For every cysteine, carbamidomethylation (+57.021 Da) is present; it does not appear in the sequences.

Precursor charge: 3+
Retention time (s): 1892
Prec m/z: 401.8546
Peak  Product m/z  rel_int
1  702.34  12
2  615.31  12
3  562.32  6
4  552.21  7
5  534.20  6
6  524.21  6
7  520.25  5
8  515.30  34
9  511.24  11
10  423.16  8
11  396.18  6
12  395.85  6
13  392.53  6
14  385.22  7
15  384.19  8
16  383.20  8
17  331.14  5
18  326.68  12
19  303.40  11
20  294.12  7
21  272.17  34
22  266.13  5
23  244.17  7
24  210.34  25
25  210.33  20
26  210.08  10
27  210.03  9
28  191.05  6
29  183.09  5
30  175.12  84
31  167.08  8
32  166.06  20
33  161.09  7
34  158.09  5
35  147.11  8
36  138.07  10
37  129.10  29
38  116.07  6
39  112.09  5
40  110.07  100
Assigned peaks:
* 175.12 = y1
* 272.17 = y2
* 515.30 = y4
* 326.68 = y5 2+
* 166.06 = b1
* 294.12 = b2
* 423.16 = b3
* 552.21 = b4
* 158.09 = y1-NH3
* 511.24 = y8-NH3 2+
* 534.20 = b4-H2O
* 138.07 = a1
* 266.13 = a2
* 524.21 = a4
* 395.85 = prec-H2O 3+
* 396.18 = prec-NH3 3+
* 110.07 = imm H
* 112.09 = imm R-NH3
Candidate: (+27.99)-HQEEHDKPR, fairly confident, 90%
Calculated monoisotopic mass: 1202.5428 Da
Error: -0.7 ppm
Matched intensity: 62%
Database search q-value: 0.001
Taxon: Drosophila melanogaster
Observed mass: 1202.542 Da
Order not shown by the fragments: D6-K7

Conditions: The sample material stems from Drosophila melanogaster. Cleaved with trypsin. Fragmented by HCD.